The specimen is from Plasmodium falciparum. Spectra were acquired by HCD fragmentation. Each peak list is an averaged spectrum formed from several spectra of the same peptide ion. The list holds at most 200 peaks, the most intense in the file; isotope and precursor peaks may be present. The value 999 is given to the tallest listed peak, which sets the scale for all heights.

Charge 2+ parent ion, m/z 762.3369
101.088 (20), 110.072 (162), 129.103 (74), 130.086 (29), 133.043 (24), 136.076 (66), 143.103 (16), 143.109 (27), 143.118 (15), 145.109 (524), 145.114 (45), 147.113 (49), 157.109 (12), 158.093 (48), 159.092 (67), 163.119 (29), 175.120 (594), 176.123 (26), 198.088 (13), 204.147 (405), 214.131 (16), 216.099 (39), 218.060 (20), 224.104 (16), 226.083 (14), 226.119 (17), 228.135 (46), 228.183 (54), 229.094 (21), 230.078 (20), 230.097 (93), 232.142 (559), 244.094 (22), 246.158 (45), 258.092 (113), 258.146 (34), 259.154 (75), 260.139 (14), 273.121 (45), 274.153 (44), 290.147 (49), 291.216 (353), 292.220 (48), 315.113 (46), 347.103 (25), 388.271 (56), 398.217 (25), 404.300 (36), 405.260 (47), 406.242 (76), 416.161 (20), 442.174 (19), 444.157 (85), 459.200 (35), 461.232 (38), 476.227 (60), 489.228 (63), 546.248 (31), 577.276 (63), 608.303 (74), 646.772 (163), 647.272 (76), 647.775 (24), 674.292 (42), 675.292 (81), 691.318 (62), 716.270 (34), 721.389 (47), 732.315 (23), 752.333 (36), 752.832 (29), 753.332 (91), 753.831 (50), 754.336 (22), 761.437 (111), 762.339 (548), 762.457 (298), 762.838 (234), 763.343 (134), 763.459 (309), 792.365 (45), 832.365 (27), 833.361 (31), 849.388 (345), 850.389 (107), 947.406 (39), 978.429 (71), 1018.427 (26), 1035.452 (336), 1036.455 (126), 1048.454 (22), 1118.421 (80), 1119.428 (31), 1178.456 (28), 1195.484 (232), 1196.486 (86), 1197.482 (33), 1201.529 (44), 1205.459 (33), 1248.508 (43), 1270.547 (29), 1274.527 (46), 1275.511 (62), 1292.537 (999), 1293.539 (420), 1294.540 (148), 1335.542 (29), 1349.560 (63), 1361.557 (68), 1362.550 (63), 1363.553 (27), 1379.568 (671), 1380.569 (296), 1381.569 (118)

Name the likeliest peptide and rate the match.
- [+144.1021]-SPC[+57.0215]GEGTNTWDR: confident

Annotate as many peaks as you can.
imm. C(cam) 133.043
cleaved tag 145.109
y1-18 157.109
y1-17 158.093
imm. W 159.092
y1 175.120
y1 iso1 176.123
TN-18 internal 198.088
a1 204.147
TN internal 216.099
C[+57.0215]G internal 218.060
GEG-18 internal 226.083
PC[+57.0215]-28 internal 230.097
b1 232.142
GEG internal 244.094
PC[+57.0215] internal 258.092
y2-17 273.121
y2 290.147
PC[+57.0215]G internal 315.113
C[+57.0215]GE internal 347.103
PC[+57.0215]GE internal 444.157
y3-17 459.200
a3 461.232
y3 476.227
b3 489.228
b4 546.248
y4 577.276
y11(2+) 646.772
y11(2+) iso1 647.272
y11(2+) iso2 647.775
y5-17 674.292
b5 675.292
y5 691.318
b6 732.315
precursor-18(2+) 753.332
precursor-18(2+) iso1 753.831
precursor-18(2+) iso2 754.336
precursor(2+) 762.339
precursor(2+) iso1 762.838
precursor(2+) iso2 763.343
y6 792.365
y7-17 832.365
b7 833.361
y7 849.388
y7 iso1 850.389
b8 947.406
y8 978.429
y9-17 1018.427
y9 1035.452
y9 iso1 1036.455
b9 1048.454
y10-17 1178.456
y10 1195.484
y10 iso1 1196.486
y10 iso2 1197.482
y11-18 1274.527
y11-17 1275.511
y11 1292.537
y11 iso1 1293.539
y11 iso2 1294.540
b11 1349.560

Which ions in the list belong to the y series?
y1, y2, y3, y4, y5, y6, y7, y8, y9, y10 and y11.

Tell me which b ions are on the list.
b1, b3, b4, b5, b6, b7, b8, b9 and b11.